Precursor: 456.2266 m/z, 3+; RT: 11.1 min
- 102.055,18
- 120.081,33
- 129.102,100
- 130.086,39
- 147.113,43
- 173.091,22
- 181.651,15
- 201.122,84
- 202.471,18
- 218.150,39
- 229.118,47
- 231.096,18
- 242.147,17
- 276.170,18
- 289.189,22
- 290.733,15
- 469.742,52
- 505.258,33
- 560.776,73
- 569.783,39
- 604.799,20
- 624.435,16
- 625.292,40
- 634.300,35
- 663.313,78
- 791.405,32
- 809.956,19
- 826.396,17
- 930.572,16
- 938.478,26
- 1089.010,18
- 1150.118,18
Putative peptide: VEEAFKDQMAAK
Reliability: 99%
Modified residues: none
Chemical formula: C59H95N15O20S
Monoisotopic mass: 1365.6599 Da
Error: -1.4 ppm
Share of listed intensity explained: 79%
Cleavages seen: 9 of 11
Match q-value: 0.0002
From protein: NADH-quinone oxidoreductase subunit NuoF (CPZ25_006595, A0A4P9C6A1)
Position in protein: 22-33
Organism: Eubacterium maltosivorans
Precursor neutral mass: 1365.658 Da
Residues whose order the peaks leave open: D7-M9
Matched peaks: imm(E) (102.055) | imm(F) (120.081) | y1-H2O (129.102) | y1-NH3 (130.086) | y1 (147.113) | a2 (201.122) | y2 (218.150) | b2 (229.118) | int FK (276.170) | y3 (289.189) | y8^2+ (469.742) | y9^2+ (505.258) | y10-H2O^2+ (560.776) | y10^2+ (569.783) | y11-H2O^2+ (625.292) | y11^2+ (634.300) | y6 (663.313) | y7 (791.405) | y8 (938.478)

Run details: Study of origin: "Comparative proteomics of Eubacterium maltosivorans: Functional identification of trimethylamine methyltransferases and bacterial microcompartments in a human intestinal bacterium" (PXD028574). The sample was sourced from Eubacterium maltosivorans. Sample conditions: material: cells; medium: basal medium with 2.5 g/L peptone and 2.5 g/L yeast extract; time: late exponential phase. Protease for the digest: trypsin. How were the spectra acquired? On Orbitrap Exploris 480, using HCD.